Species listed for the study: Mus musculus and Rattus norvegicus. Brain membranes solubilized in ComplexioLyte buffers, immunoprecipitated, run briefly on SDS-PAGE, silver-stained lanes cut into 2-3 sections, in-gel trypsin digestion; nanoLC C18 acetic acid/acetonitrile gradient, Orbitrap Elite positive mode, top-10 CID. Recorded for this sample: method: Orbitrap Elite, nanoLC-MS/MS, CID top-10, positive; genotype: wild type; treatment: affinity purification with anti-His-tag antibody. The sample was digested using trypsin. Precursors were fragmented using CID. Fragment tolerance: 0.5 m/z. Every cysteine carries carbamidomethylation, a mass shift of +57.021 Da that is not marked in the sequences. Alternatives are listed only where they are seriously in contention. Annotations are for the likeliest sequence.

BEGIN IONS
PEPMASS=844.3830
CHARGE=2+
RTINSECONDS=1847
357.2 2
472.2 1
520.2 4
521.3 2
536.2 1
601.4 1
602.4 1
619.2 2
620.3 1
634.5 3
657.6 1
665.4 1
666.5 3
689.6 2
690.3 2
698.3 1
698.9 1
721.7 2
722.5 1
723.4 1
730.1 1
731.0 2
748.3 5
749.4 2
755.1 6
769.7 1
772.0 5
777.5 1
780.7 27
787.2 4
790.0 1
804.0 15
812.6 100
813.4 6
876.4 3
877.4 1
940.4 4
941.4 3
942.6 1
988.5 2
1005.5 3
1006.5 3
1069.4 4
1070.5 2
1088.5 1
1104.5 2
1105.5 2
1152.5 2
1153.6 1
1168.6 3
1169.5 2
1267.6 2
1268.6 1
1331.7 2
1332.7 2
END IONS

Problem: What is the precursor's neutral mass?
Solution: Using (m/z − 1.00728) × 2, the mass is 1686.751 Da.

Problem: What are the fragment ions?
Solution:
  940.4 y7
  1069.4 y8 +E
  1168.6 y9 +V
  666.5 y10^2 +Y
  357.2 b3 +DLQ
  520.2 b4 +Y
  619.2 b5 +V
  748.3 b6 +E
  876.4 b7 +K
  1152.5 b9 +M(ox)E
  1005.5 b8-18
  521.3 b4 iso1
  620.3 b5 iso1
  749.4 b6 iso1
  877.4 b7 iso1
  941.4 y7 iso1
  1070.5 y8 iso1
  1153.6 b9 iso1
  1169.5 y9 iso1

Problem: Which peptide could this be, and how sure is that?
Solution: DLQYVEKM(ox)ENQM(ox)K - high

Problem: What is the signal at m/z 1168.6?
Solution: The peak at m/z 1168.6 is the ion y9, which here means the last 9 residues (VEKMENQMK), charge 1+.